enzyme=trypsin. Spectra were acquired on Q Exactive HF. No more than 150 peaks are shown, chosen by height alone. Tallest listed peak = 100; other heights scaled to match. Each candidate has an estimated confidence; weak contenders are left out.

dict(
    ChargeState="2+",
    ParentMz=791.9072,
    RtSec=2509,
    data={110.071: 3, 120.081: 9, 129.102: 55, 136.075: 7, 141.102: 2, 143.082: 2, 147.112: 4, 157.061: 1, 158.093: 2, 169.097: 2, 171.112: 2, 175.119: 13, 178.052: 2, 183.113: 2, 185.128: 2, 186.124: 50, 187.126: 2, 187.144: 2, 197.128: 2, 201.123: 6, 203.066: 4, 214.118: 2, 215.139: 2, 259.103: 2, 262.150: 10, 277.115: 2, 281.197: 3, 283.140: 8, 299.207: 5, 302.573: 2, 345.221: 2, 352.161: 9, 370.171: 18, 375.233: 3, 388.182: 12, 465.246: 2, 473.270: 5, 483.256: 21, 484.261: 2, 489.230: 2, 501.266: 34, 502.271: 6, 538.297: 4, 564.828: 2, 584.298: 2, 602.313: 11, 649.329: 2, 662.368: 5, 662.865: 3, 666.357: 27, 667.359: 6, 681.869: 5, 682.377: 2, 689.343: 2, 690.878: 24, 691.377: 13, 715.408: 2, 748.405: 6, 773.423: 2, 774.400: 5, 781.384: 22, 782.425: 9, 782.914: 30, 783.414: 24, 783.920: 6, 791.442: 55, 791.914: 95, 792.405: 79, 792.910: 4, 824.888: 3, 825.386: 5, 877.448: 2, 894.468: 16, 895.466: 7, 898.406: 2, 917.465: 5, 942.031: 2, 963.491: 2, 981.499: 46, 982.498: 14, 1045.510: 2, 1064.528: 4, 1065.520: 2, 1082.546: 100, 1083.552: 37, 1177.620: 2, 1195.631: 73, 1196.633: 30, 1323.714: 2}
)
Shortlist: {"SDGKLTSLDQYISR": "near certain"}
Elemental formula: C67H111N19O25
Explained intensity: 60%
Backbone bonds with an ion: 12 of 13
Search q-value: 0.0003
Observed mass: 1581.800 Da
Residues the ladder does not order: S1-D2
Peak identities: y1 175.119 | y2 262.150 | y3 375.233 | y4 538.297 | y5 666.357 | y6 781.384 | y7 894.468 | y8 981.499 | y9 1082.546 | y10 1195.631 | y11 1323.714 | y11++ 662.368 | y12++ 690.878 | b2 203.066 | b4 388.182 | b5 501.266 | b6 602.313 | b7 689.343 | b10 1045.510 | y1-NH3 158.093 | y5-NH3 649.329 | y7-NH3 877.448 | y8-H2O 963.491 | y9-H2O 1064.528 | y10-H2O 1177.620 | y12-H2O++ 681.869 | b4-H2O 370.171 | b5-H2O 483.256 | b6-H2O 584.298 | a5 473.270 | internal SL-H2O 183.113 | internal GK 186.124 | internal LT-CO 187.144 | internal LT-H2O 197.128 | internal SL 201.123 | internal LT 215.139 | internal GKL 299.207 | Y immonium 136.075 | internal GK iso1 187.126 | b5-H2O iso1 484.261 | b5 iso1 502.271 | y11++ iso1 662.865 | y5 iso1 667.359 | y12-H2O++ iso1 682.377 | y12++ iso1 691.377 | y7 iso1 895.466 | y8 iso1 982.498 | y9 iso1 1083.552 | y10 iso1 1196.633